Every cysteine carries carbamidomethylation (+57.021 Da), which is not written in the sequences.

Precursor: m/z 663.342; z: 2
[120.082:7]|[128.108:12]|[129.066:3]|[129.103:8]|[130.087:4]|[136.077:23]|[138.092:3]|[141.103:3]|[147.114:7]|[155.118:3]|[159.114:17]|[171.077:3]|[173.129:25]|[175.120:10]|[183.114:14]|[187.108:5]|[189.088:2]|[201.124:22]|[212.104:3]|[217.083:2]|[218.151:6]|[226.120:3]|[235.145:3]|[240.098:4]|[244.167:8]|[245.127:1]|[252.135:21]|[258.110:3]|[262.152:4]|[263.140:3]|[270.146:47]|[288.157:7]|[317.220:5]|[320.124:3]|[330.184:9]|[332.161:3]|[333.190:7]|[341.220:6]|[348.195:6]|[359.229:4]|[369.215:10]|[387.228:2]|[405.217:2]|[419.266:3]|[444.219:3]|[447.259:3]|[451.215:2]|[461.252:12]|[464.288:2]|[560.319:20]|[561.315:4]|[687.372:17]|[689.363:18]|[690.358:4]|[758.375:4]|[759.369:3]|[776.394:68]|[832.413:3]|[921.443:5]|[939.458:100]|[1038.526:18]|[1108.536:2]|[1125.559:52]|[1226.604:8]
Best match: VTSVYSEVQASR
Certainty: 99%
Competing matches: none
Modified residues: none
Calculated monoisotopic mass: 1324.6623 Da
Cleavages seen: 11 of 11
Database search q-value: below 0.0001
Measured neutral mass: 1324.669 Da
Stretches of unproven order: none
What each peak is:
[120.082:7] ?|[128.108:12] ?|[129.066:3] ?|[129.103:8] ?|[130.087:4] ?|[136.077:23] immonium Y|[138.092:3] ?|[141.103:3] ?|[147.114:7] ?|[155.118:3] ?|[159.114:17] internal-SV-CO|[171.077:3] internal-TS-H2O|[173.129:25] a2|[175.120:10] y1|[183.114:14] b2-H2O|[187.108:5] internal-SV|[189.088:2] internal-TS|[201.124:22] b2|[212.104:3] ?|[217.083:2] internal-SE|[218.151:6] ?|[226.120:3] ?|[235.145:3] internal-VY-CO|[240.098:4] ?|[244.167:8] ?|[245.127:1] y2-NH3|[252.135:21] ?|[258.110:3] ?|[262.152:4] y2|[263.140:3] internal-VY|[270.146:47] b3-H2O|[288.157:7] b3|[317.220:5] ?|[320.124:3] ?|[330.184:9] ?|[332.161:3] ?|[333.190:7] y3|[341.220:6] ?|[348.195:6] ?|[359.229:4] a4|[369.215:10] b4-H2O|[387.228:2] b4|[405.217:2] ?|[419.266:3] ?|[444.219:3] y4-NH3|[447.259:3] ?|[451.215:2] ?|[461.252:12] y4|[464.288:2] ?|[560.319:20] y5|[561.315:4] ?|[687.372:17] ?|[689.363:18] y6|[690.358:4] ?|[758.375:4] ?|[759.369:3] y7-NH3|[776.394:68] y7|[832.413:3] ?|[921.443:5] y8-H2O|[939.458:100] y8|[1038.526:18] y9|[1108.536:2] y10-NH3|[1125.559:52] y10|[1226.604:8] y11

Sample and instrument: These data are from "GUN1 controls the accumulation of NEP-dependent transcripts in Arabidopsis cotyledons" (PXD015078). Organism: Arabidopsis thaliana. Digestion enzyme: trypsin. Measurements were performed with Q Exactive as the instrument.